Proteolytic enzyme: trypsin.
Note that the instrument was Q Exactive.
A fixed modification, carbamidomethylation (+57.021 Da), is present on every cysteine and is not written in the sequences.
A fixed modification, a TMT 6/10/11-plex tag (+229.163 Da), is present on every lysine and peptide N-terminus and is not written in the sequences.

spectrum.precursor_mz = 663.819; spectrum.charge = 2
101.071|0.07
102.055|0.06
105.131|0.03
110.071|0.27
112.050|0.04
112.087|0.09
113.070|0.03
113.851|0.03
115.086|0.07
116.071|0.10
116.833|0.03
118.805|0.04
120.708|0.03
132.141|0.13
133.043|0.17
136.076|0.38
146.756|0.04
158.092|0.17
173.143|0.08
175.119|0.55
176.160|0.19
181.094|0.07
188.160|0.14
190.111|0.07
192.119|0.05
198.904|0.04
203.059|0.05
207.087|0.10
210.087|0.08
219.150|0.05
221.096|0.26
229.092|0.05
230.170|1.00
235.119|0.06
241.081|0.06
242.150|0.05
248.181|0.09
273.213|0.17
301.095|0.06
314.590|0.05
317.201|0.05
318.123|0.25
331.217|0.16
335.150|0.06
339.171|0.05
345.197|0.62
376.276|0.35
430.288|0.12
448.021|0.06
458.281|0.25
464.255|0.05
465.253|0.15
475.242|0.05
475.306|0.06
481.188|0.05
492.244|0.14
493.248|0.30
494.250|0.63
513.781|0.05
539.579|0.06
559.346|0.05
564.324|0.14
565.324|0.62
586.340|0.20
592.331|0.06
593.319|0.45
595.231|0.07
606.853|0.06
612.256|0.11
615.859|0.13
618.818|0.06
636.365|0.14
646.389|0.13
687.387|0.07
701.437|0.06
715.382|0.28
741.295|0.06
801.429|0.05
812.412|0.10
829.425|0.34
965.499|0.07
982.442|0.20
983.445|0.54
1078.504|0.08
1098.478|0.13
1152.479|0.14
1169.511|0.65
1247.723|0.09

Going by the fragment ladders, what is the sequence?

The precursor ion (m/z 663.819, charge 2+) has a neutral mass of 1325.623 Da.

We read the y series from the C-terminus, starting from water plus a proton (19.018):
y1 175.119: +156.101 = R
y2 335.150: +160.031 = C(+57.02)
y4 612.256: +277.106 = a gap that fits N + Y (order open)
y5 741.295: +129.039 = E
y7 982.442: +241.147 = a gap that fits L/I + Q (order open)
Remaining mass between the last y ion and MH+: 344.19 = D with the terminal +229.16

b series from the N-terminal end, starting value H+ (1.007):
b1 345.197: +344.190 = D with the terminal +229.16
b2 458.281: +113.084 = L/I
b3 586.340: +128.059 = Q
b4 715.382: +129.042 = E
b5 829.425: +114.043 = N
End of the b ladder to MH+ - H2O: 479.20 = residues left unassigned

b 829.425 plus y 335.150 differs from the neutral mass plus two protons by 163.06 = Y

The peptide DLQENYCR is the match, with a theoretical mass of 1325.624 Da. The ladders do not distinguish L from I.

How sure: secure, 99%
Peak identities: cleaved tag = 230.17, b1 = 345.20, y1 = 175.12, immonium Y = 136.08, b5 = 829.43, b4 = 715.38, b2 = 458.28, y2-NH3 = 318.12, y7 = 982.44, b3 = 586.34, immonium C(cam) = 133.04, y1-NH3 = 158.09, a2 = 430.29, y4 = 612.26, immonium R-NH3 = 112.09, y4-NH3 = 595.23, a4 = 687.39, immonium Q = 101.07, y5 = 741.30, immonium E = 102.06, y2 = 335.15, a1 = 317.20, y3-NH3 = 481.19, a5 = 801.43